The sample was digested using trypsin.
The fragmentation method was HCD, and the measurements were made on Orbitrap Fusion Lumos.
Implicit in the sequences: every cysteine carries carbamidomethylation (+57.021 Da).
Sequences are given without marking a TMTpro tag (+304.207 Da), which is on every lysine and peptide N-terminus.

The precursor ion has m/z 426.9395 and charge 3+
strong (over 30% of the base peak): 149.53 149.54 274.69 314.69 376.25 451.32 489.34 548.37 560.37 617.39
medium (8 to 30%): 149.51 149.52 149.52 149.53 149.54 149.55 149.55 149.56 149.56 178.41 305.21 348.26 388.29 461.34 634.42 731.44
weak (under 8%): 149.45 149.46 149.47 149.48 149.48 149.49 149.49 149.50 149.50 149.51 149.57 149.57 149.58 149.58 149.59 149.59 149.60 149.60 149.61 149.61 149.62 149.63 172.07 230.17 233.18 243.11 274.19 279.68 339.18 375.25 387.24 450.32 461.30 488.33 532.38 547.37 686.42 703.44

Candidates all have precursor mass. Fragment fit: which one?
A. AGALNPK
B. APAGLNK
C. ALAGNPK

Option C. Looking at matched b and y ions, we get 6 for A, 2 for B and 8 for C.

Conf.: 95%
Peak annotations: 489.34 b2, 451.32 y1, 376.25 b1, 548.37 y2, 274.69 y2++, 617.39 b4, 560.37 b3, 305.21 tag ion, 348.26 a1, 731.44 b5, 461.34 a2, 532.38 a3, 172.07 internal-GN, 703.44 a5, 243.11 internal-AGN